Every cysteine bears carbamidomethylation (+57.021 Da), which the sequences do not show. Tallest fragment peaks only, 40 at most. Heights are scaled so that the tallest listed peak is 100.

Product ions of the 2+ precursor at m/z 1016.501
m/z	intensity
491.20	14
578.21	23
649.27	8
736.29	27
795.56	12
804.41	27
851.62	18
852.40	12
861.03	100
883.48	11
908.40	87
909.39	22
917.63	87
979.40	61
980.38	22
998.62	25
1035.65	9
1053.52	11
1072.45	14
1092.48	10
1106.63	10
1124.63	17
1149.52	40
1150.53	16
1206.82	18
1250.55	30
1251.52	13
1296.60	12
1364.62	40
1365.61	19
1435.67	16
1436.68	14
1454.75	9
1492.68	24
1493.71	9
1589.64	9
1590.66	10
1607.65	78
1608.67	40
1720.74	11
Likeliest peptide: VVILN[Deamidated]GANTGLAGDSASGGDSR
Confidence: high
Mods: deamidation on N5 | Calculated mass: 2030.9869 Da | Matched intensity: 92% | Backbone bonds with an ion: 15 of 21 | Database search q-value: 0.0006 | Precursor neutral mass: 2030.987 Da | Residues whose order the peaks leave open: G13-D14, G18-R22
Fragment matches:
y5 491.20
y6 578.21
y7 649.27
y8 736.29
y18-H2O^2 795.56
y18^2 804.41
y19^2 861.03
b9 883.48
y10 908.40
y10 iso1 909.39
y20^2 917.63
y11 979.40
y11 iso1 980.38
b11-H2O 1035.65
b11 1053.52
y12 1092.48
b12-H2O 1106.63
b12 1124.63
y13 1149.52
y13 iso1 1150.53
y14 1250.55
y14 iso1 1251.52
b14 1296.60
y15 1364.62
y15 iso1 1365.61
y16 1435.67
y16 iso1 1436.68
b16 1454.75
y17 1492.68
y17 iso1 1493.71
y18-H2O 1589.64
y18-NH3 1590.66
y18 1607.65
y18 iso1 1608.67
y19 1720.74

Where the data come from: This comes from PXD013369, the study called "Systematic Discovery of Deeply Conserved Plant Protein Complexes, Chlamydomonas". The sample is from Chlamydomonas reinhardtii. Native lysis (liquid N2 grinding, freeze-thaw, NP40 buffer, sonication) or CelLytic PN nuclear extraction; SEC (BioSep-SEC-s4000) or mixed-bed ion exchange (PolyWAX-PolyWAX-PolyCAT); trypsin digestion (SP3 or in solution); C18 desalting; 75 min topspeed CID LC-MS/MS on Orbitrap Fusion or Fusion Lumos. The sample: run type: fraction series; strain: UTEX 2337 (cell wall-less); material: whole cells; extract: nuclear extract (CelLytic PN kit); method: size exclusion fractionation (BioSep-SEC-s4000), Orbitrap Fusion; fraction: 14. Enzymatic digestion was performed using trypsin. MS2 resolution: low (0.5 m/z tolerance).